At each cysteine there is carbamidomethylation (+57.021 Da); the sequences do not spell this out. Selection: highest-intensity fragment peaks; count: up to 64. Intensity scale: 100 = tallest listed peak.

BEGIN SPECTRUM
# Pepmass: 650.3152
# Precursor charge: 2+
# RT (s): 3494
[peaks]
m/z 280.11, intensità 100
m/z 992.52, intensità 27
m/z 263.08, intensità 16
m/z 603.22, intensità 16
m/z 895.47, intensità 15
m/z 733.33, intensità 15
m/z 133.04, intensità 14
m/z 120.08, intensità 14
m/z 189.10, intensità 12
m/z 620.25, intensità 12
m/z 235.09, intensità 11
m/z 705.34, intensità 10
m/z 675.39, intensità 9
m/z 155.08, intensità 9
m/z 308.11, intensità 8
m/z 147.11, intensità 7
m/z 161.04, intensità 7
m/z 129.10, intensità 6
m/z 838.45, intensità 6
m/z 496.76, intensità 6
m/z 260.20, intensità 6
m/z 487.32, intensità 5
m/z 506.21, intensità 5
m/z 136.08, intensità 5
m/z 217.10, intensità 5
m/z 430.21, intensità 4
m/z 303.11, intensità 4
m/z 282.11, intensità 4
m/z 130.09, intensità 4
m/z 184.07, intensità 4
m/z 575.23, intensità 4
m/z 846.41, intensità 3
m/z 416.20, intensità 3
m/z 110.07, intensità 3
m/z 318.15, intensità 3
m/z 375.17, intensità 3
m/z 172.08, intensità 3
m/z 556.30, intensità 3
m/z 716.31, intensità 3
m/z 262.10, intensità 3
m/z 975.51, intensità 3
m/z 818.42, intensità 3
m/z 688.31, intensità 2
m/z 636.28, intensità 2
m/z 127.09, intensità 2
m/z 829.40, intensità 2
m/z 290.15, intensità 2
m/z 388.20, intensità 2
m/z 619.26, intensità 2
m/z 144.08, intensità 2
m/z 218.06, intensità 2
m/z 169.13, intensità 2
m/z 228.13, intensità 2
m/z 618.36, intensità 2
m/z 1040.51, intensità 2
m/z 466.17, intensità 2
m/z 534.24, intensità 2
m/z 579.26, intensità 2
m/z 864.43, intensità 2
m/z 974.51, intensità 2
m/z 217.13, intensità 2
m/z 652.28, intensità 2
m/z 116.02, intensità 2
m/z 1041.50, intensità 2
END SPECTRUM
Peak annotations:
  120.08 immonium F
  127.09 int PG-CO
  129.10 y1-H2O
  130.09 y1-NH3
  133.04 a1
  136.08 immonium Y
  147.11 y1
  155.08 int PG
  228.13 int NI
  260.20 y2
  280.11 a2
  303.11 int GMN
  308.11 b2
  318.15 int PGY
  375.17 int PGYG
  416.20 int GMNI
  466.17 int YGMN
  487.32 y4
  496.76 y9(2+)
  506.21 int PGYGM
  618.36 y5
  620.25 int PGYGMN
  675.39 y6
  838.45 y7
  895.47 y8
  992.52 y9
Likeliest peptide: CFPGYGMNILK 99%
Mods: only the fixed ones; Chemical formula: C59H90N14O15S2; Explained intensity: 63%; Cleavages seen: 8 of 10; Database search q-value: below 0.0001; Protein: Zona pellucida binding protein (ZPBP, A0AC11BD33); Taxon: Ovis aries

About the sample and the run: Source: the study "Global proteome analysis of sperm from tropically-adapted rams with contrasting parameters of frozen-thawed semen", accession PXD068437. Source species: Ovis aries. Conditions of this sample: strain: hair sheep. Cleavage enzyme: trypsin. Instrument = Q Exactive Plus.